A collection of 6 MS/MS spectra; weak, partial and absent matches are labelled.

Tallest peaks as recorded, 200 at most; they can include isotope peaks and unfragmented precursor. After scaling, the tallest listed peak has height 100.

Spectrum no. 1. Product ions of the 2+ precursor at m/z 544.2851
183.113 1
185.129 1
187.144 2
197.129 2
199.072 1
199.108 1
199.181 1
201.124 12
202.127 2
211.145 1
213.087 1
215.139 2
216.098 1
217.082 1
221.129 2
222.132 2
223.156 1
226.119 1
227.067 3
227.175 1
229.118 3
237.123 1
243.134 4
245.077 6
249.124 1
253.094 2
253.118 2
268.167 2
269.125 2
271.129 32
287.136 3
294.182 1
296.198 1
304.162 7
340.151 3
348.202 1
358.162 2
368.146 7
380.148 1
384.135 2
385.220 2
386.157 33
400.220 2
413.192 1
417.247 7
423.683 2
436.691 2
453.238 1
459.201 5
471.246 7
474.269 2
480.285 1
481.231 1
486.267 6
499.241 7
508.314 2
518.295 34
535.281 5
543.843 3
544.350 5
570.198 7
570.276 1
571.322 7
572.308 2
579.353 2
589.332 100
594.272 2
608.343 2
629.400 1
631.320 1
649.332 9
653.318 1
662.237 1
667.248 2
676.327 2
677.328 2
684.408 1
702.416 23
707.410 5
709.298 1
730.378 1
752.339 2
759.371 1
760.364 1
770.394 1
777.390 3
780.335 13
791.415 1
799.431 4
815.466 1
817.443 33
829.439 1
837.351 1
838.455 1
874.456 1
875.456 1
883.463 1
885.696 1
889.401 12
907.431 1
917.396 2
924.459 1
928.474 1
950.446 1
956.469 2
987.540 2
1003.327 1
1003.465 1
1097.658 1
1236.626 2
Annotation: 304.162 (y2); 417.247 (y3); 518.295 (y4); 589.332 (y5); 702.416 (y6); 817.443 (y7); 271.129 (b2); 386.157 (b3); 499.241 (b4); 570.276 (b5); 287.136 (y2-NH3); 400.220 (y3-NH3); 571.322 (y5-H2O); 572.308 (y5-NH3); 684.408 (y6-H2O); 799.431 (y7-H2O); 928.474 (y8-H2O); 253.118 (b2-H2O); 368.146 (b3-H2O); 481.231 (b4-H2O); 653.318 (b6-H2O); 243.134 (a2); 358.162 (a3); 471.246 (a4); 535.281 (prec-H2O^2+); 185.129 (int(IA)); 187.144 (int(TI-CO)); 197.129 (int(TI-H2O)); 201.124 (int(DI-CO)); 215.139 (int(TI)); 217.082 (int(ED-CO)); 227.067 (int(ED-H2O)); 229.118 (int(DI)); 245.077 (int(ED)); 202.127 (int(DI-CO) iso1)
Peptide: [Formyl]-LEDIATIER
Certainty: favoured, 80%
Other candidates: other - outside chance, 20%

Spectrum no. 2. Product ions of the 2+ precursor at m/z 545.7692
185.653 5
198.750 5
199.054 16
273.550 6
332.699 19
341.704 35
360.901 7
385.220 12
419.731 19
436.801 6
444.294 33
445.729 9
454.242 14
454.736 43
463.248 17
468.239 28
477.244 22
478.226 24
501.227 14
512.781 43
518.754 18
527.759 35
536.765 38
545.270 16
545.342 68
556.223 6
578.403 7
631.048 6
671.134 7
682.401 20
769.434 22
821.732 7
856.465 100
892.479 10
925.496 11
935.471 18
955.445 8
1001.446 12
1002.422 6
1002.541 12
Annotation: no assignments
Peptide: not identified

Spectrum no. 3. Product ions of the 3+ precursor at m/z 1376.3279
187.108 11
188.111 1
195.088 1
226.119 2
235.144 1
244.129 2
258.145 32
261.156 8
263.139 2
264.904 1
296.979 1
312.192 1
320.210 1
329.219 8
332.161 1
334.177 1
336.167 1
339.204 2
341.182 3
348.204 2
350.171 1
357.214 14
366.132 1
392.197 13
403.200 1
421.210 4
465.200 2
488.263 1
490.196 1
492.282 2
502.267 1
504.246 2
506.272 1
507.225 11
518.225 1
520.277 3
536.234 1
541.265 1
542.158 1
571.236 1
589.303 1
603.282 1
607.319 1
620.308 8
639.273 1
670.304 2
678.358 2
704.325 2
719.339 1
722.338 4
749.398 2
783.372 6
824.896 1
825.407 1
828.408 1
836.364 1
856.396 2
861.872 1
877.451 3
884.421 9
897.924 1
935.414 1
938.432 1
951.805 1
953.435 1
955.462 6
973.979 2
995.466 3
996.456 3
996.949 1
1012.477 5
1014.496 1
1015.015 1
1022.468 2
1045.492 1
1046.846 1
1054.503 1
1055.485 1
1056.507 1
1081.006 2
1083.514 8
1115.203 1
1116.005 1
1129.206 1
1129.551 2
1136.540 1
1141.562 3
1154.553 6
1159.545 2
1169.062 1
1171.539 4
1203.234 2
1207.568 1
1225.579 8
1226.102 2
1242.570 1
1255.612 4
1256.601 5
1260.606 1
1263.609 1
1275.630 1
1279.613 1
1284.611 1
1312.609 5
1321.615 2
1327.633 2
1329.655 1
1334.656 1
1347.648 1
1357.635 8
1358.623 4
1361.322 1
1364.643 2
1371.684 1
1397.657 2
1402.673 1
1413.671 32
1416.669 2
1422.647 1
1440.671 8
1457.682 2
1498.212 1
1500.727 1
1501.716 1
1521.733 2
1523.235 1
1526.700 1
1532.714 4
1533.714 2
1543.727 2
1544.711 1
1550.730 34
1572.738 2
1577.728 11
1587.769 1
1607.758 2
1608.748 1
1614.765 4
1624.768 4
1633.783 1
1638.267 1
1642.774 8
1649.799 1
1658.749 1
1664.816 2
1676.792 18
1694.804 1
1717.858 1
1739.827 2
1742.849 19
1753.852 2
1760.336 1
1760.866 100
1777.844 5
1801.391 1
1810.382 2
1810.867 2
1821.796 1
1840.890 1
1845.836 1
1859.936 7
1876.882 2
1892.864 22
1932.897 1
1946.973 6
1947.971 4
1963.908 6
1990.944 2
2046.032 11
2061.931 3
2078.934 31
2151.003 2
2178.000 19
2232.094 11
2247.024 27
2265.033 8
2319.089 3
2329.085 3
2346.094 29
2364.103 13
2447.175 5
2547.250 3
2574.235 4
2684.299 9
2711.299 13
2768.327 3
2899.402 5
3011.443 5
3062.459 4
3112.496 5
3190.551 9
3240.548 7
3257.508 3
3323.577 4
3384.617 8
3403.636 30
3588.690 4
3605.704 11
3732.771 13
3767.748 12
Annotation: 261.156 (y2); 392.197 (y3); 507.225 (y4); 620.308 (y5); 783.372 (y6); 884.421 (y7); 1012.477 (y8); 1083.514 (y9); 1154.553 (y10); 1255.612 (y11); 1413.671 (y13); 1550.730 (y14); 1760.866 (y16); 1859.936 (y17); 1946.973 (y18); 973.979 (y18^2+); 2046.032 (y19); 2232.094 (y21); 2547.250 (y24); 2684.299 (y25); 2899.402 (y27); 3062.459 (y28); 3190.551 (y29); 3767.748 (y34); 187.108 (b2); 258.145 (b3); 357.214 (b4); 520.277 (b5); 722.338 (b7); 1225.579 (b11); 1312.609 (b12); 1440.671 (b13); 1577.728 (b14); 1676.792 (b15); 1777.844 (b16); 1892.864 (b17); 1963.908 (b18); 2078.934 (b19); 2178.000 (b20); 2265.033 (b21); 2364.103 (b22); 2574.235 (b24); 2711.299 (b25); 2768.327 (b26); 3112.496 (b30); 3240.548 (b31); 3732.771 (b35); 244.129 (y2-NH3); 490.196 (y4-NH3); 603.282 (y5-NH3); 1136.540 (y10-H2O); 1532.714 (y14-H2O); 1742.849 (y16-H2O); 1015.015 (y19-NH3^2+); 3384.617 (y31-H2O); 339.204 (b4-H2O); 502.267 (b5-H2O); 589.303 (b6-H2O); 704.325 (b7-H2O); 1045.492 (b10-NH3); 1207.568 (b11-H2O); 1422.647 (b13-H2O); 938.432 (b17-NH3^2+); 2247.024 (b21-H2O); 2346.094 (b22-H2O); 1347.648 (b25-NH3^2+); 3323.577 (b32-H2O); 329.219 (a4); 492.282 (a5); 1284.611 (a12); 195.088 (int(HG)); 235.144 (int(VY-CO)); 263.139 (int(VY)); 332.161 (int(VYS-H2O)); 334.177 (int(AVY)); 341.182 (int(PDK)); 348.204 (int(PLH)); 350.171 (int(VYS)); 366.132 (int(YSD)); 421.210 (int(AVYS)); 465.200 (int(VYSD)); 504.246 (int(PDKY)); 506.272 (int(PLHGT)); 607.319 (int(PLHGTT)); 719.339 (int(PDKYSQ)); 188.111 (b2 iso1); 1533.714 (y14-H2O iso1); 1947.971 (y18 iso1)
Peptide: SVAVYSDPDKYSQHVTDADVSVPLHGTTAAQTYLDMNK with an M+3 precursor
Certainty: secure, 99%
Cleavages seen: 32 of 37; Protein match: Urea amidolyase (DUR1,2, P32528); Order taken from the database: S1-V2, S6-D7, P8-D9, P23-L24, N37-K38

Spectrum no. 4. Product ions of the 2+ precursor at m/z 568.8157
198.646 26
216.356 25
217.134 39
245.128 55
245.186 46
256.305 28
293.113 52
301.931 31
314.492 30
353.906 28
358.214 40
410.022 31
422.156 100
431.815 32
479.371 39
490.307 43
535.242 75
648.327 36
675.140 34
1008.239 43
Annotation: 245.186 (y2); 293.113 (b2); 422.156 (b3); 535.242 (b4); 648.327 (b5); 358.214 (int(IPF))
Peptide: YEELIPFLL
Certainty: secure, 99%
Error: +0.3 ppm; Cleavages seen: 5 of 8; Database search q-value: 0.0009; Protein match: Clathrin heavy chain (CHC1, P22137); Order taken from the database: Y1-E2, P6-F7

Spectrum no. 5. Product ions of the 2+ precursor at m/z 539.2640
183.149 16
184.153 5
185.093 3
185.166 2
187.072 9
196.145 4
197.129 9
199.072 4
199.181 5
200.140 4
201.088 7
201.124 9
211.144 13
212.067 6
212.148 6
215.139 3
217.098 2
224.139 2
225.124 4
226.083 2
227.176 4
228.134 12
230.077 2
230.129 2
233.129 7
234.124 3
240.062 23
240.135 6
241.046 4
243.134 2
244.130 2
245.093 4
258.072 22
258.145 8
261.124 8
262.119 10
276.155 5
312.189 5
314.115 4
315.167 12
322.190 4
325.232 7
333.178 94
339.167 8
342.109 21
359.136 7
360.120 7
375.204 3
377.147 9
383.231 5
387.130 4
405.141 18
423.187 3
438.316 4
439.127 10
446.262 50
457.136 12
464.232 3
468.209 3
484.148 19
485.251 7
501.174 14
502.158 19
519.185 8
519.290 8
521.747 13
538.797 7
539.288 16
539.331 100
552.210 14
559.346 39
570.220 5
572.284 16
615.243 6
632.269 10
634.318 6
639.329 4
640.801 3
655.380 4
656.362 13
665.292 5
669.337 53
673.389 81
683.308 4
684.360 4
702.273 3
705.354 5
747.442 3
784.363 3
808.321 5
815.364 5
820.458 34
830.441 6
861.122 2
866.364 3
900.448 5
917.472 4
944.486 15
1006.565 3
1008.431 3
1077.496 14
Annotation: 276.155 (y2); 333.178 (y3); 446.262 (y4); 559.346 (y5); 673.389 (y6); 820.458 (y7); 258.072 (b2); 405.141 (b3); 519.185 (b4); 632.269 (b5); 258.145 (y2-H2O); 315.167 (y3-H2O); 655.380 (y6-H2O); 656.362 (y6-NH3); 917.472 (y8-NH3); 240.062 (b2-H2O); 241.046 (b2-NH3); 387.130 (b3-H2O); 501.174 (b4-H2O); 502.158 (b4-NH3); 615.243 (b5-NH3); 784.363 (b7-H2O); 230.077 (a2); 377.147 (a3); 187.072 (int(GE)); 199.181 (int(LL-CO)); 200.140 (int(NL-CO)); 227.176 (int(LL)); 228.134 (int(NL)); 234.124 (int(NF-CO)); 262.119 (int(NF)); 375.204 (int(FNL))
Peptide: [Formyl]-DNFNLLGEK
Certainty: uncertain, 60%
Other candidates: other - uncertain, 40%

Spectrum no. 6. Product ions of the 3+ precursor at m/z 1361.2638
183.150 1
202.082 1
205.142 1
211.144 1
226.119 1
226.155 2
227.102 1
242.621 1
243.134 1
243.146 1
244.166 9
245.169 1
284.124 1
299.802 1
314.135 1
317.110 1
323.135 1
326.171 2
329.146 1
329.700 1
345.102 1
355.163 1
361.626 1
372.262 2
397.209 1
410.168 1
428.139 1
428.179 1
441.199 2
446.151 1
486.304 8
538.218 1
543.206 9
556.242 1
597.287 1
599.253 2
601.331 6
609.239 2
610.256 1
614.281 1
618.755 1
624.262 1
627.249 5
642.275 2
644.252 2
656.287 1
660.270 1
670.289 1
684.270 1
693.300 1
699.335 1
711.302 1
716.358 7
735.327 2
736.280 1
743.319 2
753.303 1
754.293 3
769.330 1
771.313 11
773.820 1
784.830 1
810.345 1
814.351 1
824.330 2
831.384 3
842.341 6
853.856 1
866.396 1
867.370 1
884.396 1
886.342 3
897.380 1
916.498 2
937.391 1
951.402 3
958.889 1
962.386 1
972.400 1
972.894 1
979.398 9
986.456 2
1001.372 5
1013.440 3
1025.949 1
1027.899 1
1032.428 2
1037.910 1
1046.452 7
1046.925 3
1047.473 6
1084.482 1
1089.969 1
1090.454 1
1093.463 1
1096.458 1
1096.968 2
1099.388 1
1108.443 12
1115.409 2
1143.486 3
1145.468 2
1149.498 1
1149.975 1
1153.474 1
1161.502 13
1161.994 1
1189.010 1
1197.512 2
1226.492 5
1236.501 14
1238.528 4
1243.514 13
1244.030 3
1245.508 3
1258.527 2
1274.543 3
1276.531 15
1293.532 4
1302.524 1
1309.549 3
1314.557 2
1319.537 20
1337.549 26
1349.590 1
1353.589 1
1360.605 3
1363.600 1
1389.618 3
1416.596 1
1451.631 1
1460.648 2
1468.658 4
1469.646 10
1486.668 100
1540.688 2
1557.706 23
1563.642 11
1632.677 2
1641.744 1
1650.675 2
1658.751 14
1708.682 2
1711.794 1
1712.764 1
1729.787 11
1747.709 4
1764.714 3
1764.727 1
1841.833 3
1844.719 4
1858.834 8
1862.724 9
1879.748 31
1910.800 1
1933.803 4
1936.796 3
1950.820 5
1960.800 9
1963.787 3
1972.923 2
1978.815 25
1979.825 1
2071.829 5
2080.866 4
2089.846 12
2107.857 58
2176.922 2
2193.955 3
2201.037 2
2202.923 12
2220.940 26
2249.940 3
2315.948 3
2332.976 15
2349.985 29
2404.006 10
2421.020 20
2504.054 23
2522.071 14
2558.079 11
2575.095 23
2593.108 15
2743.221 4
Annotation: 244.166 (y2); 372.262 (y3); 486.304 (y4); 601.331 (y5); 716.358 (y6); 831.384 (y7); 1161.502 (y10); 1276.531 (y11); 1389.618 (y12); 1486.668 (y13); 1557.706 (y14); 1658.751 (y15); 1729.787 (y16); 1858.834 (y17); 986.456 (y18^2+); 627.249 (b7); 684.270 (b8); 842.341 (b10); 979.398 (b11); 1108.443 (b12); 1236.501 (b13); 618.755 (b13^2+); 1337.549 (b14); 1563.642 (b16); 1650.675 (b17); 1764.714 (b18); 1879.748 (b19); 1978.815 (b20); 2107.857 (b21); 2220.940 (b22); 2349.985 (b23); 2421.020 (b24); 2522.071 (b25); 2593.108 (b26); 226.155 (y2-H2O); 699.335 (y6-NH3); 814.351 (y7-NH3); 1143.486 (y10-H2O); 1258.527 (y11-H2O); 1468.658 (y13-H2O); 1469.646 (y13-NH3); 735.327 (y13-NH3^2+); 1540.688 (y14-NH3); 1711.794 (y16-H2O); 1712.764 (y16-NH3); 609.239 (b7-H2O); 824.330 (b10-H2O); 1319.537 (b14-H2O); 660.270 (b14-H2O^2+); 1416.596 (b15-H2O); 773.820 (b16-NH3^2+); 1632.677 (b17-H2O); 1862.724 (b19-NH3); 1960.800 (b20-H2O); 2089.846 (b21-H2O); 2202.923 (b22-H2O); 2332.976 (b23-NH3); 2404.006 (b24-NH3); 2504.054 (b25-H2O); 2575.095 (b26-H2O); 599.253 (a7); 951.402 (a11); 1309.549 (a14); 1950.820 (a20); 183.150 (int(PI-CO)); 202.082 (int(SN)); 211.144 (int(PI)); 227.102 (int(PE)); 243.134 (int(EI)); 243.146 (int(NK)); 314.135 (int(PES)); 317.110 (int(SND)); 326.171 (int(PID)); 329.146 (int(NDV)); 345.102 (int(DDN)); 397.209 (int(APID)); 428.179 (int(PESN)); 441.199 (int(PIDD)); 446.151 (int(ESND)); 543.206 (int(PESND)); 642.275 (int(PESNDV)); 656.287 (int(PIDDNT)); 245.169 (y2 iso1); 1979.825 (b20 iso1)
Peptide: GNGSSSHGSAHEQTPESNDVEIEATAPIDDNTDDDNKPK with an M+3 precursor
Certainty: secure, 99%
Cleavages seen: 27 of 38; Protein match: ARF guanine-nucleotide exchange factor 2 (GEA2, P39993); Order taken from the database: G1-H7, S9-A10, P15-E16, D30-T32, P38-K39

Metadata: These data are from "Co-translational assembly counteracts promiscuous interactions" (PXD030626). Organism(s): Saccharomyces cerevisiae. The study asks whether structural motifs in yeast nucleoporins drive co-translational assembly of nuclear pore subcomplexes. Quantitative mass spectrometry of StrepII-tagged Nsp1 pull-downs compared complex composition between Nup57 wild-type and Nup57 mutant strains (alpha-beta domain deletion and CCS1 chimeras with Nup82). Protease: trypsin. Instrument: Orbitrap Fusion Lumos. These are deconvoluted peaks, so an ion of higher charge, the precursor included, can appear at its 1+ m/z.